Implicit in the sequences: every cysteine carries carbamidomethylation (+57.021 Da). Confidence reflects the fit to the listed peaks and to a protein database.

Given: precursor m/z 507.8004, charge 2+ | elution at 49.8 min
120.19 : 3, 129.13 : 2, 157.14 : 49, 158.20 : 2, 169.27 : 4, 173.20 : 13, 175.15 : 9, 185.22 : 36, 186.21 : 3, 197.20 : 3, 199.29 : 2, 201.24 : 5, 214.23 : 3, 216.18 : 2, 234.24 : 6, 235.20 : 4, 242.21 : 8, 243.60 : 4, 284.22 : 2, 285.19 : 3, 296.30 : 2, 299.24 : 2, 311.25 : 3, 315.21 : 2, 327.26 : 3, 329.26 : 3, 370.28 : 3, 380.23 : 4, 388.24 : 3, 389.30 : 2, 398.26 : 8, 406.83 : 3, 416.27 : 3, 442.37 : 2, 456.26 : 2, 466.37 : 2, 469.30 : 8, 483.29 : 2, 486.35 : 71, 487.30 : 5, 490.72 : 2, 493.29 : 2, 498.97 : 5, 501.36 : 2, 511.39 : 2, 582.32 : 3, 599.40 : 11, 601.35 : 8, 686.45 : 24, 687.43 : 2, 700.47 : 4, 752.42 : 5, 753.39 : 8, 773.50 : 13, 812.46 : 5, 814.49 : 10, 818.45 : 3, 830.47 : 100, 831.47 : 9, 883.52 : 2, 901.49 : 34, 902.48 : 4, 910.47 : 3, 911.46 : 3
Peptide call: LAGSSIPLTR - 0.99
PTMs: none; Elemental formula: C44H79N13O14; Theoretical neutral mass: 1013.5869 Da; Explained intensity: 74%; Backbone bonds with an ion: 8 of 9; Source protein: Uncharacterized protein (SPN3US_0169, G5DER2); Residues: 48-57; Taxon: Salmonella phage; Observed mass: 1013.586 Da; Order not shown by the fragments: L8-T9
Interpreted peaks: 830.47 [y(8)], 486.35 [y(4)], 157.14 [a(2) or y(1)-H2O], 185.22 [b(2)], 901.49 [y(9)], 686.45 [y(6)], 773.50 [y(7)], 599.40 [y(5)], 831.47 [y(8) iso1], 175.15 [y(1)], 242.21 [b(3)], 469.30 [y(4)-NH3], 398.26 [b(5)-H2O], 487.30 [y(4) iso1], 902.48 [y(9) iso1], 582.32 [y(5)-NH3], 214.23 [a(3)], 311.25 [b(4)-H2O], 416.27 [b(5)], 388.24 [a(5)], 329.26 [b(4)], 883.52 [y(9)-H2O], 511.39 [b(6)-H2O], 501.36 [a(6)], 389.30 [y(3)], 687.43 [y(6) iso1]

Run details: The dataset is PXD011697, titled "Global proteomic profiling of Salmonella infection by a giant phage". Biological source: Salmonella phage SPN3US. Conditions of this sample: material: cells; medium: M9CA medium with glucose. Proteolytic enzyme: trypsin. Acquired on Orbitrap Fusion Lumos. Fragments were measured at unit resolution, so match them within 0.5 m/z.